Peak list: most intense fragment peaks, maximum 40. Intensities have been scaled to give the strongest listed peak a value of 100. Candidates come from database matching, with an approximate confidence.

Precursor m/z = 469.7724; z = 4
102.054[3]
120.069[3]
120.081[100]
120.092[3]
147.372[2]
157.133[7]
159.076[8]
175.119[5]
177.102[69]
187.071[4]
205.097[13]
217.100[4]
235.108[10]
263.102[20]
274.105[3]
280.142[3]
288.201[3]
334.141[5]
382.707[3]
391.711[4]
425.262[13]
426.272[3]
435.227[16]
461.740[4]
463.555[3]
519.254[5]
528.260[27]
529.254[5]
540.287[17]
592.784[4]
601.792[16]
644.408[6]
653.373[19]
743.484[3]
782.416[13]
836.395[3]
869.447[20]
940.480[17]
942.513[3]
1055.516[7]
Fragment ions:
175.119 y1
288.201 y2
644.408 y5
743.484 y6
157.133 a2
102.054 imm. E
Top candidate: ALAAHVVENDLVDLKIR (confidence 0.90)
Elemental formula: C83H142N24O25
Theoretical neutral mass: 1875.0578 Da
Precursor error: +1.4 ppm
Cleavages seen: 4 of 16
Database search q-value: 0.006
Protein: Butyryl-CoA:acetate CoA-transferase (CPZ25_020360, A0A4P9CD14)
Likely co-fragmented peptide: GFFDASELDHLR/3 at m/z 469.56, with b2 205.097, y3 425.262, y4 540.287, y5 653.373, y6 782.416, y7 869.447, y8 940.480, y9 1055.516

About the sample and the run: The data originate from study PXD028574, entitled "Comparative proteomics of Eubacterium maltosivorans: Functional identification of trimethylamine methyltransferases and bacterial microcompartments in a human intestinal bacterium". The origin of the sample is Eubacterium maltosivorans. Cell pellets were sonicated, reduced (DTT), denatured (urea), alkylated (acrylamide), cleaned up by PAC on speedbeads, trypsin-digested overnight; peptides analysed by nanoLC-MS/MS on an Orbitrap Exploris 480. Sample conditions: material: cells; medium: basal medium with 2.5 g/L peptone and 2.5 g/L yeast extract; time: late exponential phase. Digestion: trypsin. Peptides were fragmented with HCD and the spectra were recorded on Orbitrap Exploris 480.